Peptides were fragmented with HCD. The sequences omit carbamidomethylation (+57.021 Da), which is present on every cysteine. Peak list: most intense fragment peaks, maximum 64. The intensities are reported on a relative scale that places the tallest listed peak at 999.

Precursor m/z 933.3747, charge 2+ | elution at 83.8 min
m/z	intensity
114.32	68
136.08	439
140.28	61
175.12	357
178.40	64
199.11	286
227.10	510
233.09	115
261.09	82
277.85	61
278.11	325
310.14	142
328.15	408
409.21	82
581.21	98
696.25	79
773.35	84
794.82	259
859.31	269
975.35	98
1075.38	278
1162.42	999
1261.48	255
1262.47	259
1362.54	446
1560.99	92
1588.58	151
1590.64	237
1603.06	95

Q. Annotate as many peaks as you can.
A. 175.12 y1 | 581.21 y4 | 696.25 y5 | 859.31 y6 | 1075.38 y8 | 1162.42 y9 | 1261.48 y10 | 1362.54 y11 | 794.82 y13(2+) | 278.11 b2 | 261.09 b2-NH3 | 773.35 b7-H2O | 199.11 int. PE-CO | 227.10 int. PE | 310.14 int. PET-H2O | 328.15 int. PET | 136.08 immonium Y | 1262.47 y10+i

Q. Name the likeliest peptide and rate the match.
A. YNPETVSTDYDMCDR 0.99

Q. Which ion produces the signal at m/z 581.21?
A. The peak at m/z 581.21 belongs to y4, i.e. the last 4 residues (MCDR), charge 1+.

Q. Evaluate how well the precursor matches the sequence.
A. The computed m/z is 933.3695; the error is therefore +5.6 ppm.

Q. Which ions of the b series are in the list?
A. b2.